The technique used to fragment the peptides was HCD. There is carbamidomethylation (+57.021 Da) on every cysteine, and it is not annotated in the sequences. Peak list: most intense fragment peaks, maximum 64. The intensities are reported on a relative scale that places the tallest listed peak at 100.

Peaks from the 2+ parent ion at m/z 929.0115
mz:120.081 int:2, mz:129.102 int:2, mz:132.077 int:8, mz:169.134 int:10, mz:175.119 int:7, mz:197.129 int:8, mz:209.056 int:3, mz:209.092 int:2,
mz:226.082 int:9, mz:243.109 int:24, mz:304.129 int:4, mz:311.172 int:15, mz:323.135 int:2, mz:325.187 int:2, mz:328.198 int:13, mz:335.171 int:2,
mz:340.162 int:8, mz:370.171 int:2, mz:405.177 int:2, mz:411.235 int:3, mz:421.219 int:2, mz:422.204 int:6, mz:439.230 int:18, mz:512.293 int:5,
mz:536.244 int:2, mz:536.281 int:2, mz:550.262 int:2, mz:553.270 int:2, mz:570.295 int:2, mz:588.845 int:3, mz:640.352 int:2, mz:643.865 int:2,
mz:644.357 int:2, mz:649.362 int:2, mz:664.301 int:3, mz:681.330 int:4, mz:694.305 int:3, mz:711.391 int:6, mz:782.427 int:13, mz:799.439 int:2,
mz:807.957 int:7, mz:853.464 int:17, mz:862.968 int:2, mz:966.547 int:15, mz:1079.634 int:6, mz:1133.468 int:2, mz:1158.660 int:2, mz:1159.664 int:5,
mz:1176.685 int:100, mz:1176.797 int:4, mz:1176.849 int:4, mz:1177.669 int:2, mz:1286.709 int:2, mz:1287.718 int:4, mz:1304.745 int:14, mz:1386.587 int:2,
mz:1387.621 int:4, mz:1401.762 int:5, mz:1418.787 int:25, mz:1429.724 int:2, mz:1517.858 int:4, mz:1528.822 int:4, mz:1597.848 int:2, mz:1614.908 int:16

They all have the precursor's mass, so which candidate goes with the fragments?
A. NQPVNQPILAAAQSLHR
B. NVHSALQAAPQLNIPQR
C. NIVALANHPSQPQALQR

NQPVNQPILAAAQSLHR, listed as A.

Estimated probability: 99%
Annotated peaks: 169.134 is internal-PV-CO, 175.119 is y1, 197.129 is internal-PV, 226.082 is b2-NH3, 243.109 is b2, 311.172 is internal-PVN, 323.135 is b3-NH3, 325.187 is internal-QPV, 340.162 is b3, 411.235 is a4, 421.219 is b4-H2O, 422.204 is b4-NH3, 439.230 is b4, 512.293 is y4, 536.244 is b5-NH3, 536.281 is internal-PVNQP, 553.270 is b5, 588.845 is y11^2+, 640.352 is y5, 643.865 is y12-H2O^2+, 644.357 is y12-NH3^2+, 664.301 is b6-NH3, 681.330 is b6, 711.391 is y6, 782.427 is y7, 799.439 is y15-NH3^2+, 807.957 is y15^2+, 853.464 is y8, 966.547 is y9, 1079.634 is y10, 1159.664 is y11-NH3, 1176.685 is y11, 1287.718 is y12-NH3, 1304.745 is y12, 1401.762 is y13-NH3, 1418.787 is y13, 1517.858 is y14, 1528.822 is b15-NH3, 1614.908 is y15